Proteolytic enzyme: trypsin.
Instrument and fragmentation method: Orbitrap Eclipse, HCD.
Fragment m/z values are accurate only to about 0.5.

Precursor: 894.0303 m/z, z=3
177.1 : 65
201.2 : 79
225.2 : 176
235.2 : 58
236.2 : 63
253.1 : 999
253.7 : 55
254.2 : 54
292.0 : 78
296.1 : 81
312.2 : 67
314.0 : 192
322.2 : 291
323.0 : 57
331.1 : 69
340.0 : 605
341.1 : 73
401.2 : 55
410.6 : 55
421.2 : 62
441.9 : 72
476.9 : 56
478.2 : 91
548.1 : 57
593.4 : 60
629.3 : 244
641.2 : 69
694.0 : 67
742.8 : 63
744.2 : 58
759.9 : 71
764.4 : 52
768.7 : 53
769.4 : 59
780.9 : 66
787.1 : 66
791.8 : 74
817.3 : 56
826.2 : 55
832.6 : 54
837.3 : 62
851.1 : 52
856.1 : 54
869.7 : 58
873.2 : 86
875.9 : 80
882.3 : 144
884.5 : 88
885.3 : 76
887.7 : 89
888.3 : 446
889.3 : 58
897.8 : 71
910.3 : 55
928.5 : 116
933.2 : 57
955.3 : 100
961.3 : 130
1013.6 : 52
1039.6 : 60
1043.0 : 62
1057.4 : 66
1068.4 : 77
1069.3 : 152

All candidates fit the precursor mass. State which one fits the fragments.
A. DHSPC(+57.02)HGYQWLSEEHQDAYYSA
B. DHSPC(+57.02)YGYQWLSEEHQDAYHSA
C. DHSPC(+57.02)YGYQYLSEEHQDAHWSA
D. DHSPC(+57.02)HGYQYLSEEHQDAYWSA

Selected: B, DHSPC(+57.02)YGYQWLSEEHQDAYHSA.

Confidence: 99%
Assignments: y2 (177.1), a2 (225.2), b2 (253.1), y3-18 (296.1), y3 (314.0), b3-18 (322.2), b3 (340.0), y5 (548.1), b7 (817.3), precursor-18^3 (888.3), y8-18 (910.3), y8 (928.5), y16^2 (961.3), y9 (1057.4)